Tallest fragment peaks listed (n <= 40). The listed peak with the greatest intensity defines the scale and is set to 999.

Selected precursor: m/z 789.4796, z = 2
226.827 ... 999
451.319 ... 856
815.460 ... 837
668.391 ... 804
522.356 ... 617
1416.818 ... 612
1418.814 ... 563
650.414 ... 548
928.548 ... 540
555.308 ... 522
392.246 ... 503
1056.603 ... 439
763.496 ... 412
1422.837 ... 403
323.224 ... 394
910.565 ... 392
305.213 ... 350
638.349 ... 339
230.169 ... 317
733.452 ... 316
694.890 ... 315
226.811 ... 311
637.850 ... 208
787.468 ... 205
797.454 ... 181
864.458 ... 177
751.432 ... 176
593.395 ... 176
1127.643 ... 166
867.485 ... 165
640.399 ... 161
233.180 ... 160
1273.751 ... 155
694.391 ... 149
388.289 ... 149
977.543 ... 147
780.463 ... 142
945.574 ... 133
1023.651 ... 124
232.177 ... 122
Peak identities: 451.319 (y1), 522.356 (y2), 650.414 (y3), 763.496 (y4), 910.565 (y5), 1023.651 (y6), 392.246 (b1), 555.308 (b2), 668.391 (b3), 815.460 (b4), 928.548 (b5), 1056.603 (b6), 1127.643 (b7), 797.454 (b4-H2O), 640.399 (a3), 787.468 (a4), 305.213 (cleaved tag)
Call: [TMTpro]-SYLFLQAK[TMTpro]
Confidence: confident, 99%
Not ruled out: n/a
Modifications: a TMTpro tag on the N-terminus and a TMTpro tag on K8 | Formula: C63[13C]14H122N12[15N]4O18 | Theoretical neutral mass: 1576.9474 Da | Precursor mass error: -1.7 ppm | Protein: CUB domain-containing protein (Bd1247, Q6MNK4) | Location: 199-206 | Protein's organism: Bdellovibrio bacteriovorus | Observed mass: 1576.945 Da | Residues the ladder does not order: none

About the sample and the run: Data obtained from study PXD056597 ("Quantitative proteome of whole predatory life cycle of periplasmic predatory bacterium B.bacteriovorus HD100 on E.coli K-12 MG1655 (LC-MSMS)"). Organism(s): Bdellovibrio bacteriovorus HD100. Recorded for this sample: strain: HD100 and K-12 MG1655; material: cell pellet; genotype: wild type; medium: Ca/HEPES buffer. Digestion enzyme: trypsin. Data were collected on Orbitrap Fusion Lumos.